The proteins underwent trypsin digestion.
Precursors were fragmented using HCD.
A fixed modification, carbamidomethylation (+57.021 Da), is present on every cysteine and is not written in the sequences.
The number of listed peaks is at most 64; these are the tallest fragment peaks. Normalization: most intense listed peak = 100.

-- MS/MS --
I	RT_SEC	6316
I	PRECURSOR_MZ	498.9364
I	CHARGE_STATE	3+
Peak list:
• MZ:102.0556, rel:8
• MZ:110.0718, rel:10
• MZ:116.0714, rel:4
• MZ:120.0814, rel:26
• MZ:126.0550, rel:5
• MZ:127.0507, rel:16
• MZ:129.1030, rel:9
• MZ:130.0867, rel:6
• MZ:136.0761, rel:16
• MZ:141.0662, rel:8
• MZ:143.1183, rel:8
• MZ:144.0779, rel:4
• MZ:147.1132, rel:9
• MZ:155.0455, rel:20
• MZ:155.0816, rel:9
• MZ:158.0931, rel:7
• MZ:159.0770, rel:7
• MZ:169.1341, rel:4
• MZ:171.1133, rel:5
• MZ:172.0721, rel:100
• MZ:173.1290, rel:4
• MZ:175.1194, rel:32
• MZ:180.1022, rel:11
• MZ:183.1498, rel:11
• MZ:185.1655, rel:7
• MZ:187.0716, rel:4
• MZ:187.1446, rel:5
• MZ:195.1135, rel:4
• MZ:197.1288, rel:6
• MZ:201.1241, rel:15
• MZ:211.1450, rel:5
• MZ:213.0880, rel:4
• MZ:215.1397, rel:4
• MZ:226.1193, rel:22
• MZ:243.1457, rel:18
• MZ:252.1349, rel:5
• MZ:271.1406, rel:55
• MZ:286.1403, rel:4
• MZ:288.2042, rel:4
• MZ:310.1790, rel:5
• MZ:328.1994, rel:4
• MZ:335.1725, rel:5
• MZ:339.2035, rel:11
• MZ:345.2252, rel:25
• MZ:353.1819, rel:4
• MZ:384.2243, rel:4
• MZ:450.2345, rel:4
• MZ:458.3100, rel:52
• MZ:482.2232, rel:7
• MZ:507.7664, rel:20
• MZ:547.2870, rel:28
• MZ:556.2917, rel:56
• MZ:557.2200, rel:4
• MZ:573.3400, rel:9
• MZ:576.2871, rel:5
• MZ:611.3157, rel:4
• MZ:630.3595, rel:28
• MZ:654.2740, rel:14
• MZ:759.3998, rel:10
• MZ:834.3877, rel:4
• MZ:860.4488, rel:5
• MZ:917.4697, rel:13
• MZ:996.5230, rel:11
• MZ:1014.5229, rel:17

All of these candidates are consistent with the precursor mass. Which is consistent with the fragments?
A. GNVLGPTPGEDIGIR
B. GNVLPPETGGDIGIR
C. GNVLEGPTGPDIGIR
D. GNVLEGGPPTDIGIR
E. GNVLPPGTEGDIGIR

Answer: E (GNVLPPGTEGDIGIR).

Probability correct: 99%
Peak assignments:
y1	175.1194
y2	288.2042
y3	345.2252
y4	458.3100
y5	573.3400
y6	630.3595
y7	759.3998
y8	860.4488
y9	917.4697
y10	1014.5229
y10++	507.7664
y11++	556.2917
b2	172.0721
b3	271.1406
b4	384.2243
y1-NH3	158.0931
y3-NH3	328.1994
y9-H2O++	450.2345
y11-H2O++	547.2870
b2-NH3	155.0455
a2	144.0779
a3	243.1457
internal-GT-H2O	141.0662
internal-IG-CO	143.1183
internal-PG	155.0816
internal-GT	159.0770
internal-IG	171.1133
internal-LP-CO	183.1498
internal-EG	187.0716
internal-PP	195.1135
internal-LP	211.1450
internal-PPG	252.1349
internal-GDI	286.1403
internal-PPGT	353.1819
internal-PPGTE	482.2232
internal-PGTEGD	557.2200
imm(E)	102.0556